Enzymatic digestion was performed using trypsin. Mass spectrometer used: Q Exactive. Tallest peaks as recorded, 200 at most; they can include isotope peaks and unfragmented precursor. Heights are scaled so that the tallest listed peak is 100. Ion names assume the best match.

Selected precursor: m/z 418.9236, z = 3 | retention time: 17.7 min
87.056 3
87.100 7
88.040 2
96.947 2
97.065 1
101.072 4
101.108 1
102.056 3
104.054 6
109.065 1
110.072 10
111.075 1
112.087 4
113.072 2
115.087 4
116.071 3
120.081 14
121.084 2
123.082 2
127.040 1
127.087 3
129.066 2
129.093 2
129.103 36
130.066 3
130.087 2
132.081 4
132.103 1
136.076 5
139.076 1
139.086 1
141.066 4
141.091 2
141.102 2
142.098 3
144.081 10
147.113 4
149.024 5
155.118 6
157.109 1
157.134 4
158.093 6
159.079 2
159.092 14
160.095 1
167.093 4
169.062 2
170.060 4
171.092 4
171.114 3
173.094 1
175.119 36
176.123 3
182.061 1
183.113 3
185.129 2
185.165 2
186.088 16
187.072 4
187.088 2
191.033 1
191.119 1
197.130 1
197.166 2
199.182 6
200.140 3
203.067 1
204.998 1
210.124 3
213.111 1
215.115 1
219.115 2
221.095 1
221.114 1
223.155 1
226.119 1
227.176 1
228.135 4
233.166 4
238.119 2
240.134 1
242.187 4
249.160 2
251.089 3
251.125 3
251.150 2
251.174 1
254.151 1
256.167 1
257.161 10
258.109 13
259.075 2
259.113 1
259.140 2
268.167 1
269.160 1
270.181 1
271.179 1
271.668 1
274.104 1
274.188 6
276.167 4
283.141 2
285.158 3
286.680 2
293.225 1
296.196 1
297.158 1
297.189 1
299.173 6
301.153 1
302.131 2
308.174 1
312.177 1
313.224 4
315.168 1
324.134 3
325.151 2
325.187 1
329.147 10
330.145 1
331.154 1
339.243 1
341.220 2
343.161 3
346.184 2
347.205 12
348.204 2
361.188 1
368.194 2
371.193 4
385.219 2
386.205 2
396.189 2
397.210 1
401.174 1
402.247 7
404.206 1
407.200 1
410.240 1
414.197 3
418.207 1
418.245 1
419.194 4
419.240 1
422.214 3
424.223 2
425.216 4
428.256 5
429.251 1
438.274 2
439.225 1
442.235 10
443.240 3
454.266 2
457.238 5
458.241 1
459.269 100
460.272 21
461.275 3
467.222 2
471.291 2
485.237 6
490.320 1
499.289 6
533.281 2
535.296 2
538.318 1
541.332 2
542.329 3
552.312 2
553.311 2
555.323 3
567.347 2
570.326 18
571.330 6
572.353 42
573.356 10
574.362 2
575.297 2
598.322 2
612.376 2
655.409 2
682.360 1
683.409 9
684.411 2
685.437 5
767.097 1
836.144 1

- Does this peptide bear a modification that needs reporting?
  No modifications to list.

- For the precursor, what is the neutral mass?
  1253.749 Da [(m/z − 1.00728) × 3].

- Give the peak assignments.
  175.119 is y1 | 274.188 is y2 | 402.247 is y3 | 459.269 is y4 | 572.353 is y5 | 286.680 is y5^2 | 685.437 is y6 | 242.187 is b2 | 313.224 is b3 | 499.289 is b5 | 570.326 is b6 | 683.409 is b7 | 157.109 is y1-18 | 158.093 is y1-17 | 257.161 is y2-17 | 385.219 is y3-17 | 555.323 is y5-17 | 296.196 is b3-17 | 410.240 is b4-18 | 552.312 is b6-18 | 471.291 is a5 | 542.329 is a6 | 157.134 is internal AL-28 | 159.079 is internal AD-28 | 171.114 is internal IG | 185.129 is internal AL | 186.088 is internal GQ | 187.072 is internal AD | 199.182 is internal LI-28 | 200.140 is internal KA | 227.176 is internal LI | 228.135 is internal QV | 256.167 is internal AAL | 258.109 is internal ADA | 285.158 is internal GQV | 299.173 is internal IGQ | 315.168 is internal KAD | 329.147 is internal ADAA | 371.193 is internal DAAL | 386.205 is internal KADA | 88.040 is D immonium | 101.072 is Q immonium | 101.108 is K immonium | 112.087 is R-17 immonium | 176.123 is y1 isotope | 259.113 is internal ADA isotope | 460.272 is y4 isotope | 461.275 is y4 2nd isotope | 571.330 is b6 isotope | 573.356 is y5 isotope | 574.362 is y5 2nd isotope | 684.411 is b7 isotope

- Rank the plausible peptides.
    LKADAALIGQVR (0.98)

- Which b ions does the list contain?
  b2, b3, b5, b6 and b7.

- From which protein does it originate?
  Lipoprotein (NITMOv2_0841, A0A0K2G8H7), residues 149 to 160.

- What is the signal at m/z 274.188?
  The peak at m/z 274.188 is y2: the last 2 residues (VR), charge 1+.

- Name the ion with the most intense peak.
  m/z 459.269: y4, the last 4 residues (GQVR), charge 1+.